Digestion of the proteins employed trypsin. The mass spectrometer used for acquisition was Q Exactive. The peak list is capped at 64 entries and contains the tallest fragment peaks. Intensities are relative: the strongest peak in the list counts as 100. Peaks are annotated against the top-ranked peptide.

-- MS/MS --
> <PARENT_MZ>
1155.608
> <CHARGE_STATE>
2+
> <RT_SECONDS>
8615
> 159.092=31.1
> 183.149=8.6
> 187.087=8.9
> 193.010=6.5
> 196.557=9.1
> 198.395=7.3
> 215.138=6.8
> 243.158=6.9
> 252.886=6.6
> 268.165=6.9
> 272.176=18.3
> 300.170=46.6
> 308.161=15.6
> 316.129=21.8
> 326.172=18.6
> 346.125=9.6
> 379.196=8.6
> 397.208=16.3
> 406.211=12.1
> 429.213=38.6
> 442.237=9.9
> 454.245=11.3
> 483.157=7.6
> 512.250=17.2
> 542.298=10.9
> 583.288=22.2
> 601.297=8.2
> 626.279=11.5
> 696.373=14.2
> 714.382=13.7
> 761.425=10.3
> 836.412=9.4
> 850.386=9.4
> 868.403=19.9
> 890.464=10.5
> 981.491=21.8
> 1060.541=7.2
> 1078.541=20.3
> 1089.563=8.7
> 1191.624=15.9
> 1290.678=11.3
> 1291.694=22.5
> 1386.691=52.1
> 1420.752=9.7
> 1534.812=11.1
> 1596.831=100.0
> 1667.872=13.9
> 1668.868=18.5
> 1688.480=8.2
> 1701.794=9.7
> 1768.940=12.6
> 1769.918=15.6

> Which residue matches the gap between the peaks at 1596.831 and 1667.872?
It works out to 71.041, which fits alanine (A) (residue mass 71.037).

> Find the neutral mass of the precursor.
Evaluating 2 × (m/z − 1.00728) gives 2309.201 Da.

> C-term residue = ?
That is lysine (K).

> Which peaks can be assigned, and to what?
y3 +VC(cam)K: 406.211
y6 +LEI: 761.425
y7 +E: 890.464
y9 +AQ: 1089.563
y12 +PAE: 1386.691
y14 +PL: 1596.831
y15 +A: 1667.872
b2 +LW: 300.170
b3 +E: 429.213
b4 +L: 542.298
b6 +TA: 714.382
b13: 1420.752
y10-NH3^2: 601.297
b6-H2O: 696.373
a2: 272.176
int LT: 215.138
int WE: 316.129
int PAEAQE: 626.279
imm(W): 159.092
y15+i: 1668.868

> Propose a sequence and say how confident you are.
LWELTAPLPAEAQELEIVC(cam)K
Certainty: 99%